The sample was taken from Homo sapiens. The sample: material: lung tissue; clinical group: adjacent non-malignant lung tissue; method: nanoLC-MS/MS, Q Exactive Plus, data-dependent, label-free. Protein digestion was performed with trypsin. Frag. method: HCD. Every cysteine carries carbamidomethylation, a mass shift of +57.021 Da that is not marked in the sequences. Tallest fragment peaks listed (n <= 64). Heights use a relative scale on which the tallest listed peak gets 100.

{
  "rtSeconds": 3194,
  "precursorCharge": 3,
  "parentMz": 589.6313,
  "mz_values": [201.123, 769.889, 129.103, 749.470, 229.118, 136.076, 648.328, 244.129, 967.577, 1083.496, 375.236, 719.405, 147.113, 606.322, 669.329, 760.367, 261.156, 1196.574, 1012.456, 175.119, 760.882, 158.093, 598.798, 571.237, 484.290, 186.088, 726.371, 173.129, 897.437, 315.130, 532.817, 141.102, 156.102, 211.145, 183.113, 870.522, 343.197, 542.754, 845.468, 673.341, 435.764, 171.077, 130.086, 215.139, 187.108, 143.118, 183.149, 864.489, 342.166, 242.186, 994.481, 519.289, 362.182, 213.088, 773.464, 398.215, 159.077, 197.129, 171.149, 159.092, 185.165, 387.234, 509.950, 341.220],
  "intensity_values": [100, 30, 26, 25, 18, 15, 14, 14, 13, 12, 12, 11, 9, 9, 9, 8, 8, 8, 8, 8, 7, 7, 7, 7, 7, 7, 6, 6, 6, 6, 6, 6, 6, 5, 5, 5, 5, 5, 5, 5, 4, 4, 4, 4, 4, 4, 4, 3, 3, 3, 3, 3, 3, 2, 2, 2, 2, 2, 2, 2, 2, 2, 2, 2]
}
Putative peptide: N[+0.9840]ISGVVLADHSGAFHNK 0.99
Error: -1.5 ppm | Cleavages seen: 12 of 16 | Order taken from the database: N1-I2, G4-V5, G12-F14
Fragment assignments: a2 = 201.123 | y15^2 = 769.889 | y1-H2O = 129.103 | b2 = 229.118 | y12^2 = 648.328 | y2-NH3 = 244.129 | y10 = 1083.496 | y1 = 147.113 | y7 = 760.367 | y2 = 261.156 | y11 = 1196.574 | y9 = 1012.456 | y15-H2O^2 = 760.882 | y11^2 = 598.798 | y14^2 = 726.371 | y8 = 897.437 | SGVV internal = 343.197 | y6 = 673.341 | y1-NH3 = 130.086 | y3 = 398.215